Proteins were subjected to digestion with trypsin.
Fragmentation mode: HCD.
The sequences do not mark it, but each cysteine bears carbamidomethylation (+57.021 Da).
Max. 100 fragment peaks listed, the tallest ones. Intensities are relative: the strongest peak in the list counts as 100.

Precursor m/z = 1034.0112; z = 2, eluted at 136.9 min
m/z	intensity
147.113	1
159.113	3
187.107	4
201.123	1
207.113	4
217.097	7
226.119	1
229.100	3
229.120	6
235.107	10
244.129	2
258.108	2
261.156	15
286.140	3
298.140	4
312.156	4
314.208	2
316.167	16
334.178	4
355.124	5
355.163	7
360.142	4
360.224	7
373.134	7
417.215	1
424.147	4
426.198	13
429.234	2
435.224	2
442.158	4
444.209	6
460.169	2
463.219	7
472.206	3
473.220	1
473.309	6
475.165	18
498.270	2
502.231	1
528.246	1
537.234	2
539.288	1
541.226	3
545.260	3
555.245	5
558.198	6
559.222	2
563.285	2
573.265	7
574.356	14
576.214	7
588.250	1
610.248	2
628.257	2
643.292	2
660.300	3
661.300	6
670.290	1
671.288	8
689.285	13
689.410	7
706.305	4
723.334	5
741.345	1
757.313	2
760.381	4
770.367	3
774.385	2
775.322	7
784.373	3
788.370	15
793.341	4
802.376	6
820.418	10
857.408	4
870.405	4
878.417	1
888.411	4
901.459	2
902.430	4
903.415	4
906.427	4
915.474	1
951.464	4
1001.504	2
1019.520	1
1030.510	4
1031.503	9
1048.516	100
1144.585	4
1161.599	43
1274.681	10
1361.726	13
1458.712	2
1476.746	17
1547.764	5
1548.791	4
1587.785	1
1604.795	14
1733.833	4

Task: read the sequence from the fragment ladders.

Given a precursor m/z of 1034.0112 and a charge of 2+, the neutral mass equals 2066.008 Da.

y ladder from the C-terminus, baseline water + proton = 19.018:
y1 147.113: +128.095 = K
y2 261.156: +114.043 = N
y3 360.224: +99.068 = V
y4 473.309: +113.085 = L/I
y5 574.356: +101.047 = T
y7 820.418: +246.062 = possibly D + M
y8 951.464: +131.046 = M
y9 1048.516: +97.052 = P
y10 1161.599: +113.083 = L/I
y11 1274.681: +113.082 = L/I
y12 1361.726: +87.045 = S
y13 1476.746: +115.020 = D
y14 1547.764: +71.018 = A
y15 1604.795: +57.031 = G
y16 1733.833: +129.038 = E
Beyond the last y ion, up to the whole peptide (MH+): 333.18 = a gap, left open

Series: b; read from: N-terminus; start: a proton (1.007):
b2 235.107: +234.100 = possibly A + Y, or F + S, or H + P
b3 334.178: +99.071 = V
b4 463.219: +129.041 = E
b? 706.305: +243.086 = possibly D + Q, or E + N, or G + W
b? 793.341: +87.036 = S
b? 906.427: +113.086 = L/I
b? 1019.520: +113.093 = L/I

Reading, N- to C-terminus: (234.100 Da)VEGADSLLPM(246.062 Da)TLVNK (unresolved stretches are given as masses). Read L as L or I.

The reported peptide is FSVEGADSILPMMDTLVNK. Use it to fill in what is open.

234.100: FS, 234.100 by calculation
246.062: MD, 246.067 by calculation
Its calculated mass is 2066.006 Da, and the precursor gives 2066.008.

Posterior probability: 0.99
Identified fragments:
147.113,y1+
159.113,internal SV-CO
187.107,internal SV
201.123,internal SI
207.113,a2+
217.097,b2-H2O+
229.100,internal PM
229.120,internal VE
235.107,b2+
244.129,y2-NH3+
258.108,internal EGA
261.156,y2+
286.140,internal VEG
314.208,internal SIL
316.167,b3-H2O+
334.178,b3+
360.142,internal PMM
360.224,y3+
373.134,internal EGAD
429.234,internal DSIL
435.224,a4+
463.219,b4+
473.309,y4+
475.165,internal PMMD
502.231,b5-H2O+
573.265,b6-H2O+
574.356,y5+
576.214,internal PMMDT
706.305,b7+
774.385,y14++
775.322,b8-H2O+
793.341,b8+
820.418,y7+
888.411,b9-H2O+
906.427,b9+
951.464,y8+
1001.504,b10-H2O+
1019.520,b10+
1030.510,y9-H2O+
1031.503,y9-NH3+
1048.516,y9+
1144.585,y10-NH3+
1161.599,y10+
1274.681,y11+
1361.726,y12+
1458.712,y13-H2O+
1476.746,y13+
1547.764,y14+
1587.785,y15-NH3+
1604.795,y15+
1733.833,y16+